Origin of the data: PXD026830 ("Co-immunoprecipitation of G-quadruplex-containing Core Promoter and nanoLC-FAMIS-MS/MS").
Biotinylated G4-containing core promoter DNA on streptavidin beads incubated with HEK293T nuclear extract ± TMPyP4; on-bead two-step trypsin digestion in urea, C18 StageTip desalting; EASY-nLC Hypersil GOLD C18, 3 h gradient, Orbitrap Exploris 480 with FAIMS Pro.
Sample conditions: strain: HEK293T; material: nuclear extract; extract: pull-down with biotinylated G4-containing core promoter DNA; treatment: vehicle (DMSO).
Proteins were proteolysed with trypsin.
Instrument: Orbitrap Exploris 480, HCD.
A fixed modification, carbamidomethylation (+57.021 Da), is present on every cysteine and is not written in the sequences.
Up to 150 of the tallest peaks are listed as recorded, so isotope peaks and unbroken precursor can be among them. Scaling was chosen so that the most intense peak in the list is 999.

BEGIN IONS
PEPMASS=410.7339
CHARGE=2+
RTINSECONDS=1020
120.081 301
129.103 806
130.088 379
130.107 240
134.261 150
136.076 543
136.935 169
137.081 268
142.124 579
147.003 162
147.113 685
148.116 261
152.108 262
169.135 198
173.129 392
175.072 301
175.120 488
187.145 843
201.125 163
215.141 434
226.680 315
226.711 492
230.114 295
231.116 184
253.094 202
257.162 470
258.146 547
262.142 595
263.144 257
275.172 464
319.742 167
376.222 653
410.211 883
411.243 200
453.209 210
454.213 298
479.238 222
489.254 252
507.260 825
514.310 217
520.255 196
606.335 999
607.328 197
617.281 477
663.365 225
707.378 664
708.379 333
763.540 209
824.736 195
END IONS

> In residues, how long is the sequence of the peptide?
A total of 7 residues.

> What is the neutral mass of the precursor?
In daltons, 819.453, from (m/z − 1.00728) × 2.

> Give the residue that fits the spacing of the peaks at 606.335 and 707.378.
Gap: 101.043 | Match: threonine (T) | Residue mass: 101.048

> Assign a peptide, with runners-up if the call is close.
1. LTVMTQK	99%

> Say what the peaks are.
606.335  y(5)
187.145  a(2)
507.260  y(4)
129.103  y(1)-H2O
147.113  y(1)
707.378  y(6)
376.222  y(3)
258.146  y(2)-NH3
257.162  y(2)-H2O
275.172  y(2)
215.141  b(2)
173.129  int(TV-CO)
130.088  y(1)-NH3
708.379  y(6) M+1
230.114  int(TQ)
489.254  y(4)-H2O
231.116  int(VM)
201.125  int(TV)